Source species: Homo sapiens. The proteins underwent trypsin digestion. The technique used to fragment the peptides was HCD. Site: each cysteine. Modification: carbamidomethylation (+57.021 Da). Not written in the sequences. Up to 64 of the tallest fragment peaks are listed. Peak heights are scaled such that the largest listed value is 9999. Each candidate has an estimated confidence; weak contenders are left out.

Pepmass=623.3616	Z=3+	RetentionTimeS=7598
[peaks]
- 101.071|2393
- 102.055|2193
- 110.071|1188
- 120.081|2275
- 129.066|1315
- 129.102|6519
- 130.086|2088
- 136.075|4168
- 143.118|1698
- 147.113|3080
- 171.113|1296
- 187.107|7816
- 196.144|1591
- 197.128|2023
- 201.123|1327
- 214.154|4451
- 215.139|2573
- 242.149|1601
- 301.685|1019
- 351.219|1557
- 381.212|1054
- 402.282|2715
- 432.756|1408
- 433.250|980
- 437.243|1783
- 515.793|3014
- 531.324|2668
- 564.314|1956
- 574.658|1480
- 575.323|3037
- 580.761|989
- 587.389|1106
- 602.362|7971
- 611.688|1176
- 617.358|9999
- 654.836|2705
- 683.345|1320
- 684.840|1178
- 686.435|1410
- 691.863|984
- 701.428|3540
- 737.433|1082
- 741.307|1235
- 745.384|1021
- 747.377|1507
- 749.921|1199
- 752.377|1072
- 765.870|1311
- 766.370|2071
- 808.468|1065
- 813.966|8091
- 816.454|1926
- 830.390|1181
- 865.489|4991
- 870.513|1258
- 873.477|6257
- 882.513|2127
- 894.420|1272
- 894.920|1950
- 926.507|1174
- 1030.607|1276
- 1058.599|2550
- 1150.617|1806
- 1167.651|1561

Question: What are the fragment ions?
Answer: 101.071 is a1, 102.055 is Imm-E, 129.066 is AG internal, 129.102 is y1-H2O, 130.086 is y1-NH3, 143.118 is GL-CO internal, 147.113 is y1, 171.113 is GL internal, 187.107 is SV internal, 201.123 is IS internal, 214.154 is a2, 242.149 is b2, 301.685 is y5++, 351.219 is y6++, 402.282 is y3, 432.756 is b9-H2O++, 433.250 is b9-NH3++, 437.243 is y8++, 531.324 is y4, 575.323 is b12-H2O++, 602.362 is y5, 617.358 is precursor-H2O+++, 701.428 is y6, 737.433 is b7-NH3, 808.468 is b8-NH3, 813.966 is y16++, 816.454 is y7, 865.489 is b9-NH3, 870.513 is y17++, 873.477 is y8, 882.513 is b9, 1150.617 is b12-NH3, 1167.651 is b12

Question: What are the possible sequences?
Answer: QISVRGLAGLGDVAEVRK (0.99)

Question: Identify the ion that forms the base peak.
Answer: m/z 617.358 is labelled precursor-H2O+++, which refers to the whole peptide after loss of water.

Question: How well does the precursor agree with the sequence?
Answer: Theoretical m/z 623.3619; mass error -0.5 ppm.

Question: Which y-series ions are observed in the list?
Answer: y1, y3, y4, y5, y6, y7, y8, y16 and y17.

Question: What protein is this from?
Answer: Glycogen phosphorylase, brain form (PYGB, P11216), residues 13 to 30.